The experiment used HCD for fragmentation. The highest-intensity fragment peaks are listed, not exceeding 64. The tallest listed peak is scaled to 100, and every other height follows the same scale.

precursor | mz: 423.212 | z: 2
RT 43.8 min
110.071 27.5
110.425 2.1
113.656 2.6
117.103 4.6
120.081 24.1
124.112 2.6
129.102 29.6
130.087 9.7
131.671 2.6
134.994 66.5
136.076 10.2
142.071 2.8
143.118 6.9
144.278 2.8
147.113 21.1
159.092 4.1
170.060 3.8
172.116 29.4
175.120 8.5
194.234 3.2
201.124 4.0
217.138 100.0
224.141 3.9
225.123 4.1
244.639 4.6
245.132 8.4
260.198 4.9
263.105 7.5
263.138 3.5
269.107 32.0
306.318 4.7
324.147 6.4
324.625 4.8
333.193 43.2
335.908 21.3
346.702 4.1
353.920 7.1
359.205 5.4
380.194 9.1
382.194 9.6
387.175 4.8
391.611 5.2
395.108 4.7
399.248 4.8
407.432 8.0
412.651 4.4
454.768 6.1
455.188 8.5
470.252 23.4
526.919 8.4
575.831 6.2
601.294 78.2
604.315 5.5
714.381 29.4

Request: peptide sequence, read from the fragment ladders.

Precursor m/z = 423.212, charge = 2+, neutral mass = 844.409 Da.

Starting from water plus a proton (19.018), the y series reads from the C-terminus:
y1 147.113: +128.095 = K
y2 333.193: +186.080 = W
y3 470.252: +137.059 = H
y4 601.294: +131.042 = M
y5 714.381: +113.087 = L/I
Spacing between the final y ion and MH+: 131.04 = M

The sequence assigned to this spectrum is MIMHWK, and its computed mass is 844.409 Da. Telling L from I takes more than these masses.

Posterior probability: 0.98
Peak assignments:
ion	m/z
y1+	147.113
y2+	333.193
y3+	470.252
y4+	601.294
y5+	714.381
b2+	245.132
y1-H2O+	129.102
y1-NH3+	130.087
a2+	217.138
int MH	269.107
int HW	324.147
int IMH	382.194
int MHW	455.188
immonium H	110.071
immonium W	159.092